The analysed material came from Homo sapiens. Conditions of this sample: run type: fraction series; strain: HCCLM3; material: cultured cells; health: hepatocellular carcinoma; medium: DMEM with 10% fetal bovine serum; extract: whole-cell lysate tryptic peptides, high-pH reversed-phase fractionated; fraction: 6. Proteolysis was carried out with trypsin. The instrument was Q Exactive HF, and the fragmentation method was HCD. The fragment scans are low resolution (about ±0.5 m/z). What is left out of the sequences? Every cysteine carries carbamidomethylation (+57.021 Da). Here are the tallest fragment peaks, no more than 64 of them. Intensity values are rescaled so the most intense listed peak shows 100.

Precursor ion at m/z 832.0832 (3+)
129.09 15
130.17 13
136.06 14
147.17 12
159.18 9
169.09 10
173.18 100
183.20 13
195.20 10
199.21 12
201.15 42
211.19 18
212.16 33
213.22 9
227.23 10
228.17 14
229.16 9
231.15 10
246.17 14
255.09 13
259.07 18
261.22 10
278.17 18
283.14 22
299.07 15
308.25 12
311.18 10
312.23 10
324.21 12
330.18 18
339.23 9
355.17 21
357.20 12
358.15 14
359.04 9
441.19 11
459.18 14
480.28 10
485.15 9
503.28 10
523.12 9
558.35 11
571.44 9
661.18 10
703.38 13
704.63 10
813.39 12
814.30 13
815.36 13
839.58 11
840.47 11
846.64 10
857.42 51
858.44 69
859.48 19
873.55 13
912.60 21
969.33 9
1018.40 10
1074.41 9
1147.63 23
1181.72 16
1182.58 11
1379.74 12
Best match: TVEEVLGHFGVNESTGLSLEQVK + a sodium ion in place of a proton (+21.982 Da) (site open) [fairly confident]
Protein match: Sarcoplasmic/endoplasmic reticulum calcium ATPase 2 (ATP2A2, P16615) | Protein positions: 8-30 | Organism: Homo sapiens
Interpreted peaks: 173.18 = a2, 201.15 = b2, 1147.63 = y21^2+, 912.60 = y17^2+, 330.18 = b3, 129.09 = y1-18, 246.17 = y2, 459.18 = b4, 228.17 = y2-18, 183.20 = b2-18, 873.55 = y8, 703.38 = y6, 147.17 = y1, 357.20 = y3-17, 441.19 = b4-18, 558.35 = b5, 503.28 = y4, 1018.40 = y19^2+, 969.33 = y18^2+